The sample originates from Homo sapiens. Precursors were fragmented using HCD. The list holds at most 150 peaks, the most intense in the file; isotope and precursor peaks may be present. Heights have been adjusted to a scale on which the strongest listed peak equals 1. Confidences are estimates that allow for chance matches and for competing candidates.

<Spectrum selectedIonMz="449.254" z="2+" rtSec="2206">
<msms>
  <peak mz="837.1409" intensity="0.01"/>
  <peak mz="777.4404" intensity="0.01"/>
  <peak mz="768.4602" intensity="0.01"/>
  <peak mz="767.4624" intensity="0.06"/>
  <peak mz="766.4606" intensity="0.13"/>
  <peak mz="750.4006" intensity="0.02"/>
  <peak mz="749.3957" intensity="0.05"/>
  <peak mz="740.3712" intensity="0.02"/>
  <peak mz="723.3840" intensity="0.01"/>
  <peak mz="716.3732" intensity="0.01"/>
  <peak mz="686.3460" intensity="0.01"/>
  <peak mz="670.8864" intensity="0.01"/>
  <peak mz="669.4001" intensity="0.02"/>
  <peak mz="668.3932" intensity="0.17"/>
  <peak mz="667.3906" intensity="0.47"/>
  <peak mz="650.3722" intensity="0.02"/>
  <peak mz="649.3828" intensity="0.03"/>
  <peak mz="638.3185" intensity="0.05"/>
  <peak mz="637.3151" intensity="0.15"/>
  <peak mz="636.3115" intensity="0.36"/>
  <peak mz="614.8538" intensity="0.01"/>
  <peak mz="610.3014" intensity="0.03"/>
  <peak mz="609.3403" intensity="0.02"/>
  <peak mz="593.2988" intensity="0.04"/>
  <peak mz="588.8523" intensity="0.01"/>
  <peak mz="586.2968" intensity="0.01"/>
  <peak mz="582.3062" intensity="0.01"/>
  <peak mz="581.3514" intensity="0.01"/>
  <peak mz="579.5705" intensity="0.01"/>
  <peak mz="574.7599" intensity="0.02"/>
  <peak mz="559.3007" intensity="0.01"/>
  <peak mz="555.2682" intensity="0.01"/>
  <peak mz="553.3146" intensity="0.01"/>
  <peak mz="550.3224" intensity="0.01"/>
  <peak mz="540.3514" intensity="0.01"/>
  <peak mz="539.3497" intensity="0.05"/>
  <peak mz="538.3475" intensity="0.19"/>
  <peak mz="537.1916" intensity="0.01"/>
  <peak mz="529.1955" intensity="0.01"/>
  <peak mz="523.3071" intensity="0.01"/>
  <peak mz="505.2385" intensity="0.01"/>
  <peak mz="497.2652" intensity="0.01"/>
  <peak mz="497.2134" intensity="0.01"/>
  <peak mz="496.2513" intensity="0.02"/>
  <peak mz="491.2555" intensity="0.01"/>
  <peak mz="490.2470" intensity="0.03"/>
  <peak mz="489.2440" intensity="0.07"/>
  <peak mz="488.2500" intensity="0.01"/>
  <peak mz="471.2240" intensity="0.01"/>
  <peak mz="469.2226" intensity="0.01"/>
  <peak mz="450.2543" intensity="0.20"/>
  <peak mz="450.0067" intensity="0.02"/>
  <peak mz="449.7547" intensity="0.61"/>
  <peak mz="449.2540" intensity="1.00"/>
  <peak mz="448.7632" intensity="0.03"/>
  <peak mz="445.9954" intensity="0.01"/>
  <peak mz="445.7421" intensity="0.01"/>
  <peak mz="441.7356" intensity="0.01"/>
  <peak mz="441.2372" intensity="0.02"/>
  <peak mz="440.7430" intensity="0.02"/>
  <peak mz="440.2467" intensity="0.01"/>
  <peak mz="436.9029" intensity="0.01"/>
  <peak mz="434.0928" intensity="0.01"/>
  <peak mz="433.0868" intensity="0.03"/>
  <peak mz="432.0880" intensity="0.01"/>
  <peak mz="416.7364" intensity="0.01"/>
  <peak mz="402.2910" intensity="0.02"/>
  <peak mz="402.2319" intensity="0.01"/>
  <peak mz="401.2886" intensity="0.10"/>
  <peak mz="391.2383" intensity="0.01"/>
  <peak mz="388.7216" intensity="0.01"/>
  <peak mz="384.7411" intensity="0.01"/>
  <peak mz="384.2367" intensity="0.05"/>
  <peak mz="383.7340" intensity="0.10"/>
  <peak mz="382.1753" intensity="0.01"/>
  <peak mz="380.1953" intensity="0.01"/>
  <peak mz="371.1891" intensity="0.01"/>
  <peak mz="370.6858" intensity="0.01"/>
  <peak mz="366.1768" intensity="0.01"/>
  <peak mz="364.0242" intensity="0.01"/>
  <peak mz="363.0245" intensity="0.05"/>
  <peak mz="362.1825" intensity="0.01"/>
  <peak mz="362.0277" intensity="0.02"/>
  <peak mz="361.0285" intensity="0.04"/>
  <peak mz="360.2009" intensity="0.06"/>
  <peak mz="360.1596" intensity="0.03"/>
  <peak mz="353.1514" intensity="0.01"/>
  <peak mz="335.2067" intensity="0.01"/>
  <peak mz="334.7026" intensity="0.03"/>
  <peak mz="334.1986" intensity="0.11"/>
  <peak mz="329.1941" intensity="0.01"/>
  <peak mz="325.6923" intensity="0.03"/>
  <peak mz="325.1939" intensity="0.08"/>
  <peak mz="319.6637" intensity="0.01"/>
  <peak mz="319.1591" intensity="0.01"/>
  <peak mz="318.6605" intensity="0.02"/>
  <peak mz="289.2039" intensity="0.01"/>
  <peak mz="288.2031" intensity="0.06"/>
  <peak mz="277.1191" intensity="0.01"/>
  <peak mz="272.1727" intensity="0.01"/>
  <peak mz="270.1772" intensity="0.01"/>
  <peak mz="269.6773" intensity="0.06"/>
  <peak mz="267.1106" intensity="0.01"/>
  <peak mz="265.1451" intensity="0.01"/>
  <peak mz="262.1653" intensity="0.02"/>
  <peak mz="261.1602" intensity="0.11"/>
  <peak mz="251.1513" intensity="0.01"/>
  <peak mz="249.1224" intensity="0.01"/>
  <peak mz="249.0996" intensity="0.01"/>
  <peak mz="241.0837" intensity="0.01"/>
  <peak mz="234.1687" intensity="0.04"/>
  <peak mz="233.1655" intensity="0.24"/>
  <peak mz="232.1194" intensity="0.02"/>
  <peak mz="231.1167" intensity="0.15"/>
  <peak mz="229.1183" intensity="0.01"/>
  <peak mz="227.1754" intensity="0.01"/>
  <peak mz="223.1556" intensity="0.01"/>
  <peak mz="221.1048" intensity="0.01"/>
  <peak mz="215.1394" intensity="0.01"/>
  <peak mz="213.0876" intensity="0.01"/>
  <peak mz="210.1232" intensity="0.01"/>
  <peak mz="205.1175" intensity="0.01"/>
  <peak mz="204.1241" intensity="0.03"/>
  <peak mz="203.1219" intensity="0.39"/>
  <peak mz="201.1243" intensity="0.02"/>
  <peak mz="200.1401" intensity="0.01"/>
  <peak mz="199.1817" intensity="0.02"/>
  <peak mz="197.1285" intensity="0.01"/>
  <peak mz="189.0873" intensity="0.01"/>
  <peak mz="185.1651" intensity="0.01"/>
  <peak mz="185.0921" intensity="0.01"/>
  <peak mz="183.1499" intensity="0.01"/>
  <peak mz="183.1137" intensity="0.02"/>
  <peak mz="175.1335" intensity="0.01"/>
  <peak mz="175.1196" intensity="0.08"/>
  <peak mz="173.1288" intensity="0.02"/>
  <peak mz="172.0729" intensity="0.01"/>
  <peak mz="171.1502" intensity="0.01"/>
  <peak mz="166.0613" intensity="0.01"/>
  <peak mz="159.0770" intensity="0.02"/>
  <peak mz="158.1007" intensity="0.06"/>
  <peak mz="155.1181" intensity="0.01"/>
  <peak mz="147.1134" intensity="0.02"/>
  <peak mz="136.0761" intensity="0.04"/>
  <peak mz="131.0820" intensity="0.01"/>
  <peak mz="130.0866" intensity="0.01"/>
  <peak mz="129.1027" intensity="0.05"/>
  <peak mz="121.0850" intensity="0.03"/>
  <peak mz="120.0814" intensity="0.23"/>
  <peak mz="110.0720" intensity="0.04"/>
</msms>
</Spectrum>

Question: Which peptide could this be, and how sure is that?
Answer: MVEHLLR
Probability correct: 99%
Lower-ranked matches: none found

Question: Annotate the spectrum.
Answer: 449.2540 = parent++, 449.7547 = parent++ iso1, 667.3906 = y5, 203.1219 = a2, 450.2543 = parent++ iso2, 538.3475 = y4, 668.3932 = y5 iso1, 231.1167 = b2, 766.4606 = y6, 334.1986 = y5++, 383.7340 = y6++, 401.2886 = y3, 175.1196 = y1, 325.1939 = y5-H2O++, 288.2031 = y2, 767.4624 = y6 iso1, 269.6773 = y4++, 384.2367 = y6++ iso1, 539.3497 = y4 iso1, 110.0720 = imm H, 204.1241 = a2 iso1, 610.3014 = b5, 334.7026 = y5++ iso1, 325.6923 = y5-H2O++ iso1, 649.3828 = y5-H2O, 360.1596 = b3, 440.7430 = parent-NH3++, 402.2910 = y3 iso1, 669.4001 = y5 iso2, 201.1243 = VE-CO internal, 232.1194 = b2 iso1, 199.1817 = LL-CO internal, 582.3062 = a5, 249.0996 = EH-H2O internal, 267.1106 = EH internal, 270.1772 = y4++ iso1, 440.2467 = parent-H2O++, 251.1513 = HL internal, 384.7411 = y6++ iso2, 723.3840 = b6, 497.2134 = b4, 469.2226 = a4, 768.4602 = y6 iso2, 380.1953 = EHL internal, 289.2039 = y2 iso1, 335.2067 = y5++ iso2, 540.3514 = y4 iso2, 229.1183 = VE internal, 227.1754 = LL internal, 362.1825 = EHL-H2O internal, 366.1768 = VEH internal, 223.1556 = HL-CO internal

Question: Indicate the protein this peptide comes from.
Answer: E3 ubiquitin-protein transferase MAEA (MAEA, Q7L5Y9), residues 129 to 135.

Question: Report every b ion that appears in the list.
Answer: b2, b3, b4, b5 and b6.